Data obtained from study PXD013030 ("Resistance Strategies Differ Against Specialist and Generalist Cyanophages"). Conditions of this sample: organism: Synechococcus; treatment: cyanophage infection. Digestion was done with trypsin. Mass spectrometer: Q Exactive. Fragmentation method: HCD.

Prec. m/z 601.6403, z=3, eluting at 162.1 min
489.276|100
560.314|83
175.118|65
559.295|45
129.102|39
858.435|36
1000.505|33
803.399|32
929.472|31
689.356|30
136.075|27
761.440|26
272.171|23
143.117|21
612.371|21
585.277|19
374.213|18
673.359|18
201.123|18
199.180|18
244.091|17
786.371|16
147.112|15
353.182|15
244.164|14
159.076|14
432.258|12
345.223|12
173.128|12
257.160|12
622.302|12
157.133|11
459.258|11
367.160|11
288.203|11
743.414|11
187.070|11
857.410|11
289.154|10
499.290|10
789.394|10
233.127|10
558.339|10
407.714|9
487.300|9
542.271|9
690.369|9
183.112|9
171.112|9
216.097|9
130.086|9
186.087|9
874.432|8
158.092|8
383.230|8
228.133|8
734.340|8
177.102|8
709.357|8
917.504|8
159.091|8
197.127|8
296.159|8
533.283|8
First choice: KLAGELMDAANEAGSAVR, 0.99
Mods: none; Calculated mass: 1801.8992 Da; Precursor error: -0.1 ppm; Explained intensity: 55%; Measured neutral mass: 1801.899 Da; Residues the ladder does not order: K1-E5, A16-V17
Ions assigned:
m/z 175.12: y1
m/z 345.22: y3
m/z 432.26: y4
m/z 489.28: y5
m/z 560.31: y6
m/z 689.36: y7
m/z 803.40: y8
m/z 874.43: y9
m/z 499.29: b5
m/z 612.37: b6
m/z 743.41: b7
m/z 858.44: b8
m/z 929.47: b9
m/z 1000.51: b10
m/z 622.30: b12++
m/z 158.09: y1-NH3
m/z 257.16: y2-NH3
m/z 786.37: y8-NH3
m/z 857.41: y9-NH3
m/z 143.12: int(AV-CO)
m/z 159.08: int(SA)
m/z 171.11: int(AV)
m/z 186.09: int(AN)
m/z 187.07: int(GE)
m/z 216.10: int(AGS)
m/z 244.09: int(NE)